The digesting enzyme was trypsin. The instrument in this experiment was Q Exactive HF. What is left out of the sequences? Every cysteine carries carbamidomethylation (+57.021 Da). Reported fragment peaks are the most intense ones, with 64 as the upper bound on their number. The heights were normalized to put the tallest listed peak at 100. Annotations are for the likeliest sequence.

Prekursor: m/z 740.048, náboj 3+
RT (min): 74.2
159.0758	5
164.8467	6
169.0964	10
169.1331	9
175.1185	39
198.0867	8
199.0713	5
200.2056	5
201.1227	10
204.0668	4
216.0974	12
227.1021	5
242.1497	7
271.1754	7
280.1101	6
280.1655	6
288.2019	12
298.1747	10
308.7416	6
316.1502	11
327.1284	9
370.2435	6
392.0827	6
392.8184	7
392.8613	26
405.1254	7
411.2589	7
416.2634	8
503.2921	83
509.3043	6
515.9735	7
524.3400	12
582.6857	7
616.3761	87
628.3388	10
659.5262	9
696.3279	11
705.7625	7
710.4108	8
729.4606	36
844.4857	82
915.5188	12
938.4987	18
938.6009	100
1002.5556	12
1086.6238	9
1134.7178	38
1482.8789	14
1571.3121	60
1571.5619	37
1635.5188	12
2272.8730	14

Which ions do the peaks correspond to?
175.1185 y1; 288.2019 y2; 416.2634 y3; 503.2921 y4; 616.3761 y5; 729.4606 y6; 844.4857 y7; 915.5188 y8; 1002.5556 y9; 298.1747 b3; 411.2589 b4; 524.3400 b5; 710.4108 b7; 938.4987 b10; 271.1754 y2-NH3; 280.1655 b3-H2O; 159.0758 int(SA); 198.0867 int(SQ-H2O); 201.1227 int(SI); 216.0974 int(SQ); 242.1497 int(QL)

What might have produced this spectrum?
LPSIIADNGGYDSADLISQLR
Confidence: 0.99

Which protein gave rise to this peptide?
T-complex protein 1 subunit beta (G4VQK1), residues 398 to 418.